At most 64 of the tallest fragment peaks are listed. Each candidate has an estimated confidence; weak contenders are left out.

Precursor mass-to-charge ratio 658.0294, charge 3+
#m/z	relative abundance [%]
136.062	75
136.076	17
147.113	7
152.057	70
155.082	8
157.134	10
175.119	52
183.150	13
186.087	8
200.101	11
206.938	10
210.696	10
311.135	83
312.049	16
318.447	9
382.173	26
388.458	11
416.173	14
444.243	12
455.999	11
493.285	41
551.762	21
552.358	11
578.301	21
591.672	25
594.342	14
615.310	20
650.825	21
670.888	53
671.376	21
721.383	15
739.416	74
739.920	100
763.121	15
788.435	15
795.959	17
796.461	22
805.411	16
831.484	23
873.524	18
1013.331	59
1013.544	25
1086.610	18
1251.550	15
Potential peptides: {"[Gln->pyro-Glu]-QAQALHVRPDLEIVMLR": 0.90}
Modified residues: cyclisation to pyroglutamate on the N-terminus | Elemental formula: C87H146N26O24S | Theoretical neutral mass: 1971.0724 Da | Share of listed intensity explained: 42% | Bonds covered: 7 of 16 | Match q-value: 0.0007 | Source protein: Porphobilinogen deaminase (hemC, B8GXG1) | Protein positions: 144-160 | Measured neutral mass: 1971.066 Da | Residues whose order the peaks leave open: Q1-Q3, V7-R8, P9-D10, L11-L16
Peak identities:
ion	m/z
a2	155.082
y1	175.119
b3	311.135
b4	382.173
b8 2+	444.243
y11 2+	670.888
y12 2+	739.416
y12 2+ M+1	739.920
y13 2+	795.959
y13 2+ M+1	796.461
y14 2+	831.484
y7	873.524

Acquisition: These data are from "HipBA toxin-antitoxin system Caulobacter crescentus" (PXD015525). The sample was taken from Caulobacter vibrioides NA1000. Digestion: trypsin. Acquisition details: instrument Q Exactive, fragmentation HCD.